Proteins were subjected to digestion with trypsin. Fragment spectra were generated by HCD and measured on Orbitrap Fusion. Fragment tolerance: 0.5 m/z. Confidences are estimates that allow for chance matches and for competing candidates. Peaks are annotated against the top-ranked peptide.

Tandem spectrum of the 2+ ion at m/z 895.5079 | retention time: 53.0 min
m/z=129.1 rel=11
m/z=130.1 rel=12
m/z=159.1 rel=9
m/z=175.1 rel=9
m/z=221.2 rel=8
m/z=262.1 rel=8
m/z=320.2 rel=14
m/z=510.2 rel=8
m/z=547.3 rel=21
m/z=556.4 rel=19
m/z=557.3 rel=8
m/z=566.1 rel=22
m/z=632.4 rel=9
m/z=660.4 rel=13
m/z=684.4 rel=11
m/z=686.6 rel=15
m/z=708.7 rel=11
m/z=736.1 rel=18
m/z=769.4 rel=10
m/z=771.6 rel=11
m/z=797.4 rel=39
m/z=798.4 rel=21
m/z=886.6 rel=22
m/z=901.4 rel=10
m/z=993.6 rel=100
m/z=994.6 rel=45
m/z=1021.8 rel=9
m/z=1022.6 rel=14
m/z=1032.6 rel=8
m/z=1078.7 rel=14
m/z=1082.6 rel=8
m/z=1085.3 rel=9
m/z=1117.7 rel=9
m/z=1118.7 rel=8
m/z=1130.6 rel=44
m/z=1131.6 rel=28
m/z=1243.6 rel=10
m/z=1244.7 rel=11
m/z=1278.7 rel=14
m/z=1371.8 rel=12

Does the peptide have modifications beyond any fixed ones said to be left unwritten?
Nope.

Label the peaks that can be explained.
175.1 y1 +R, 556.4 y5, 684.4 y6 +Q, 993.6 y9 +PVI, 1130.6 y10 +H, 566.1 y10^2, 1243.6 y11 +I, 1371.8 y13 +GA, 686.6 y13^2, 736.1 y14^2 +V, 221.2 b2 +GY, 320.2 b3 +V, 547.3 b6 +VGA, 660.4 b7 +I, 632.4 a7, 1078.7 a11, 797.4 y7 or b8, 886.6 parent-H2O^2, 557.3 y5 isotope, 994.6 y9 isotope, 1131.6 y10 isotope

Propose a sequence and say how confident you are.
#1 GYVVGAIHPVIQPVGQR (prob. 99%)